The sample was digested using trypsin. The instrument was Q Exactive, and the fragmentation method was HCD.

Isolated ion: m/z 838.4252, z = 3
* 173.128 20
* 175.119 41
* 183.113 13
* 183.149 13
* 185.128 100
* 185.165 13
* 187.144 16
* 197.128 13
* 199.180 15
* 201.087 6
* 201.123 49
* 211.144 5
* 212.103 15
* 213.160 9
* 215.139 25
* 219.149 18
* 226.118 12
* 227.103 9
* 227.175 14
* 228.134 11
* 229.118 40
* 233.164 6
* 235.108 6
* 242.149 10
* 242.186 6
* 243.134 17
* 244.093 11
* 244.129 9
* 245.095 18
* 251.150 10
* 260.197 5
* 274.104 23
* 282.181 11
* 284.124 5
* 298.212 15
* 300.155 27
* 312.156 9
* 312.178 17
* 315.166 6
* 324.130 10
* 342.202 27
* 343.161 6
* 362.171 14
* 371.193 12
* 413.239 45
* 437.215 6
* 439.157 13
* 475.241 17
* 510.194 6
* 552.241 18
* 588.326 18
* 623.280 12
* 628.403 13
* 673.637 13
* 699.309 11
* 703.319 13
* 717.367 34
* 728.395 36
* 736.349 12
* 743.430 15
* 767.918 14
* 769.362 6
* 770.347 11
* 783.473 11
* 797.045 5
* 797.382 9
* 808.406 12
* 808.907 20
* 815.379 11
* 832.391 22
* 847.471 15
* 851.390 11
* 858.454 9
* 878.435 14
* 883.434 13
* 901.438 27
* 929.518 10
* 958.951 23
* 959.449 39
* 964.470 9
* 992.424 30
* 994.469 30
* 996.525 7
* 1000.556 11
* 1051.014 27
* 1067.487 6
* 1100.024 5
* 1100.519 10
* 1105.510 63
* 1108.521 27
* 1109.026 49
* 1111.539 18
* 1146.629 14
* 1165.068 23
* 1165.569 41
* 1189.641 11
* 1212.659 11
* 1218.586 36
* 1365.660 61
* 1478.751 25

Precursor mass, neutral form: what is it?
2512.254 Da, found by subtracting 1.00728 from the m/z and multiplying the difference by 3.

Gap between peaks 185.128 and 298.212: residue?
The distance between the peaks is 113.084, which fits the residue mass of leucine or isoleucine (L/I), 113.084.

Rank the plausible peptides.
AILDLADGEHLFILC[Carbamidomethyl]DELYHR - 99%

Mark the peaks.
175.119 y1
312.178 y2
475.241 y3
588.326 y4
717.367 y5
832.391 y6
992.424 y7
1105.510 y8
1218.586 y9
1365.660 y10
1478.751 y11
808.406 y12++
901.438 y14++
958.951 y15++
994.469 y16++
1051.014 y17++
1108.521 y18++
1165.068 y19++
185.128 b2
298.212 b3
413.239 b4
244.093 internal ADG
300.155 internal DLA
324.130 internal GEH
342.202 internal ILD
437.215 internal GEHL
439.157 internal DGEH
808.907 y12++ 13C
959.449 y15++ 13C
1109.026 y18++ 13C
1165.569 y19++ 13C

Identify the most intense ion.
That's b2 at m/z 185.128, in other words the first 2 residues (AI), charge 1+.

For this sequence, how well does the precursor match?
m/z calculated: 838.4213. Resulting error: +4.7 ppm.

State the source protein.
Aminotransferase (COPRO5265_1194, B5Y9Q5, Coprothermobacter proteolyticus), residues 188 to 208.